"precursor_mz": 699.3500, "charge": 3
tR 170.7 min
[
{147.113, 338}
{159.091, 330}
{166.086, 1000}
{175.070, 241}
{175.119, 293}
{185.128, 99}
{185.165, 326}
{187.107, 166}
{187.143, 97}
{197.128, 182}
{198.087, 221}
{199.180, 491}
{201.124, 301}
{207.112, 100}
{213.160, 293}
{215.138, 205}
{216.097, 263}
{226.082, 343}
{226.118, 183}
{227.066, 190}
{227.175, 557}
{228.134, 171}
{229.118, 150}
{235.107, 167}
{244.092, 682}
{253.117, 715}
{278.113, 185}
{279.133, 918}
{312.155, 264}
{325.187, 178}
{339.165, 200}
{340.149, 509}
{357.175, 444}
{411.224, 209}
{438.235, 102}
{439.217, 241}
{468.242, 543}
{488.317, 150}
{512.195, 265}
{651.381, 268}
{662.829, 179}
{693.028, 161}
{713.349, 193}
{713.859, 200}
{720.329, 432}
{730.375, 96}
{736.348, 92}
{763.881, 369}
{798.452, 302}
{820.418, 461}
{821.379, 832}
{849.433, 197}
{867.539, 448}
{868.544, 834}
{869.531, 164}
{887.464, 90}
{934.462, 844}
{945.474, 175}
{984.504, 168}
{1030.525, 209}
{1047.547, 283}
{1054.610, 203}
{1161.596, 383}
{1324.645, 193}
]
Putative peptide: QDIVLTTYNILTHDYGTK with an M+1 precursor
Conf.: 90%
Mods: none
Molecular formula: C94H147N23O31
Taxon: Homo sapiens
Residues whose order the peaks leave open: Q1-D2, Y8-N9, H13-D14, Y15-T17
Marked peaks: y1 at 147.113, int(IV-CO) at 185.165, int(LT-CO) at 187.143, int(LT-H2O) at 197.128, int(IL-CO) at 199.180, int(DI-CO) at 201.124, int(IV) at 213.160, int(LT) at 215.138, a2 at 216.097, b2-H2O at 226.082, b2-NH3 at 227.066, int(IL) at 227.175, int(NI) at 228.134, int(DI) at 229.118, b2 at 244.092, int(YN) at 278.113, b3-H2O at 339.165, b3-NH3 at 340.149, b3 at 357.175, b4-H2O at 438.235, b4-NH3 at 439.217, y4 at 468.242, y11 2+ at 662.829, p-H2O 3+ at 693.028, y12 2+ at 713.349, y6 at 720.329, y13 2+ at 763.881, y14 2+ at 820.418, y7 at 821.379, y8 at 934.462, b9-H2O at 1030.525, y9 at 1047.547, b10 at 1161.596, y11 at 1324.645

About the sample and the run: Sample: Homo sapiens. Recorded for this sample: material: cultured cells; medium: RPMI 1640 with 10% fetal calf serum. Digestion was done with trypsin. The method of fragmentation was HCD.